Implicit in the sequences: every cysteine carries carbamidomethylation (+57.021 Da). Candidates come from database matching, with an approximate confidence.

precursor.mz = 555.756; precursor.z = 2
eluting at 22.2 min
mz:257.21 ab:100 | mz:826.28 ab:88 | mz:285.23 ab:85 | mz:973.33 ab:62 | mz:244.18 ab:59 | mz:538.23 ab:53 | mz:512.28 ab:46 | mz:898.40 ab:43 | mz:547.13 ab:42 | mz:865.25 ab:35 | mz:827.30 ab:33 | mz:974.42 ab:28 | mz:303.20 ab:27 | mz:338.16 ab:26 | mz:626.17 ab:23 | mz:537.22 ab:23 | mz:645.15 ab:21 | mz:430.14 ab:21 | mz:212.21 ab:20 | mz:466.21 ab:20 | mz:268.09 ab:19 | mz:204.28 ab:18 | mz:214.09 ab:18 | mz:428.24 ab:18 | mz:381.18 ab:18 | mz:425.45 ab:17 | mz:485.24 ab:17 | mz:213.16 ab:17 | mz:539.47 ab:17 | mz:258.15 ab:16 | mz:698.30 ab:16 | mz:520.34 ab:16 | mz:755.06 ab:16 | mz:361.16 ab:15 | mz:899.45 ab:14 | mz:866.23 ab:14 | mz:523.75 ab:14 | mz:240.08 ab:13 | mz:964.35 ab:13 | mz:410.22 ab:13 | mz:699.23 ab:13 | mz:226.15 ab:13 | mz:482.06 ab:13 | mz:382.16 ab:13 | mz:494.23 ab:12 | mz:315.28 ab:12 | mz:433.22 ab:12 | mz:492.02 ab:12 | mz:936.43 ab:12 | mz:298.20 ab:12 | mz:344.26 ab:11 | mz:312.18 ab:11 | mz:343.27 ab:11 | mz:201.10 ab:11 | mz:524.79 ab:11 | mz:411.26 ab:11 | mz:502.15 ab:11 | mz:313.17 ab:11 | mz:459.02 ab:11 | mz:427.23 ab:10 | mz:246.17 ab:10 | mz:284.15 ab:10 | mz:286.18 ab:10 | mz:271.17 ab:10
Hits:
* HFAECYGVK - 99%
Chemical formula: C50H71N13O14S
Calculated monoisotopic mass: 1109.4964 Da
Cleavages seen: 7 of 8
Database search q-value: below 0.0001
Protein: Polyketide synthase PksJ (pksJ, P40806)
Neutral mass: 1109.497 Da
Residues whose order the peaks leave open: A3-E4
Matched peaks:
mz:257.21 ab:100 <a2> | mz:826.28 ab:88 <y7> | mz:285.23 ab:85 <b2 or y3-H2O> | mz:973.33 ab:62 <y8> | mz:244.18 ab:59 <n/a> | mz:538.23 ab:53 <n/a> | mz:512.28 ab:46 <n/a> | mz:898.40 ab:43 <n/a> | mz:547.13 ab:42 <precursor-H2O++> | mz:865.25 ab:35 <b7> | mz:827.30 ab:33 <y7 13C> | mz:974.42 ab:28 <y8 13C> | mz:303.20 ab:27 <y3> | mz:338.16 ab:26 <b3-H2O> | mz:626.17 ab:23 <y5> | mz:537.22 ab:23 <n/a> | mz:645.15 ab:21 <b5> | mz:430.14 ab:21 <n/a> | mz:212.21 ab:20 <n/a> | mz:466.21 ab:20 <y4> | mz:268.09 ab:19 <n/a> | mz:204.28 ab:18 <n/a> | mz:214.09 ab:18 <n/a> | mz:428.24 ab:18 <n/a> | mz:381.18 ab:18 <n/a> | mz:425.45 ab:17 <n/a> | mz:485.24 ab:17 <b4> | mz:213.16 ab:17 <n/a> | mz:539.47 ab:17 <n/a> | mz:258.15 ab:16 <n/a> | mz:698.30 ab:16 <n/a> | mz:520.34 ab:16 <n/a> | mz:755.06 ab:16 <n/a> | mz:361.16 ab:15 <n/a> | mz:899.45 ab:14 <n/a> | mz:866.23 ab:14 <b7 13C> | mz:523.75 ab:14 <n/a> | mz:240.08 ab:13 <n/a> | mz:964.35 ab:13 <b8> | mz:410.22 ab:13 <n/a> | mz:699.23 ab:13 <n/a> | mz:226.15 ab:13 <n/a> | mz:482.06 ab:13 <n/a> | mz:382.16 ab:13 <n/a> | mz:494.23 ab:12 <n/a> | mz:315.28 ab:12 <n/a> | mz:433.22 ab:12 <n/a> | mz:492.02 ab:12 <n/a> | mz:936.43 ab:12 <n/a> | mz:298.20 ab:12 <n/a> | mz:344.26 ab:11 <n/a> | mz:312.18 ab:11 <n/a> | mz:343.27 ab:11 <n/a> | mz:201.10 ab:11 <n/a> | mz:524.79 ab:11 <n/a> | mz:411.26 ab:11 <n/a> | mz:502.15 ab:11 <n/a> | mz:313.17 ab:11 <n/a> | mz:459.02 ab:11 <n/a> | mz:427.23 ab:10 <n/a> | mz:246.17 ab:10 <y2> | mz:284.15 ab:10 <n/a> | mz:286.18 ab:10 <n/a> | mz:271.17 ab:10 <n/a>

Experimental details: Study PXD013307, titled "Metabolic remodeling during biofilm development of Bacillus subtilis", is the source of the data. The analysed material came from Bacillus subtilis subsp. subtilis NCIB 3610 = ATCC 6051 = DSM 10. Experimental condition: strain: NCIB 3610; material: pellicle biofilm cells; time: 28 h. The proteins were cleaved with trypsin. Fragmentation was done with HCD. Fragment m/z values are accurate only to about 0.5.